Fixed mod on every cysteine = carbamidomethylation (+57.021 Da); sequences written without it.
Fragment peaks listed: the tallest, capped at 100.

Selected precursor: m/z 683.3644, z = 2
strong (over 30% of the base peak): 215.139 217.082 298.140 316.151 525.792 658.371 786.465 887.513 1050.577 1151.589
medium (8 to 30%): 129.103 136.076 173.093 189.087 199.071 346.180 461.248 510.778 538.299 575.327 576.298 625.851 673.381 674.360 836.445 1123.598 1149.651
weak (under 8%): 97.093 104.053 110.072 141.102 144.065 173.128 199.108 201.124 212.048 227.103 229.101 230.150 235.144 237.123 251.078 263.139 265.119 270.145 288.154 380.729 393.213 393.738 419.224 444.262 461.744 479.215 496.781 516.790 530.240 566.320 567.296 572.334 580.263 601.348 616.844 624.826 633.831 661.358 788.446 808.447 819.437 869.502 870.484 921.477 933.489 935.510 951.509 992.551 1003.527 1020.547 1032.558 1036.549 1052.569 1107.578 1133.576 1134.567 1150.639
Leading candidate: DTVYTKGRVMPV 99%
PTMs: none | Calculated mass: 1364.7122 Da | Intensity explained: 85% | From protein: Beta-casein (CSN2, P05814) | Organism: Homo sapiens | Precursor neutral mass: 1364.714 Da | Order not fixed by the main ion series: none
Interpreted peaks: 104.053 imm. M | 136.076 imm. Y | 173.128 int(TV-CO) | 189.087 a2 | 199.071 b2-H2O | 201.124 int(TV) | 215.139 y2 | 217.082 b2 | 229.101 int(MP) | 230.150 int(TK) | 235.144 int(VY-CO) | 237.123 int(YT-CO) | 263.139 int(VY) | 265.119 int(YT) | 288.154 a3 | 298.140 b3-H2O | 316.151 b3 | 346.180 y3 | 393.213 int(YTK) | 393.738 y7^2 | 444.262 y8^2 | 461.248 b8^2 | 479.215 b4 | 510.778 b9^2 | 516.790 y9-H2O^2 | 525.792 y9^2 | 566.320 y10-H2O^2 | 567.296 b10-H2O^2 | 575.327 y10^2 | 576.298 b10^2 | 580.263 b5 | 601.348 y5 | 616.844 y11-H2O^2 | 624.826 b11^2 | 625.851 y11^2 | 658.371 y6 | 674.360 p-H2O^2 | 786.465 y7 | 869.502 y8-H2O | 870.484 y8-NH3 | 887.513 y8 | 921.477 b8 | 992.551 a9 | 1003.527 b9-NH3 | 1020.547 b9 | 1032.558 y9-H2O | 1050.577 y9 | 1123.598 a10 | 1133.576 b10-H2O | 1134.567 b10-NH3 | 1149.651 y10 | 1151.589 b10

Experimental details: Sample from Homo sapiens. Conditions of this sample: material: breast milk. Fragmentation by HCD.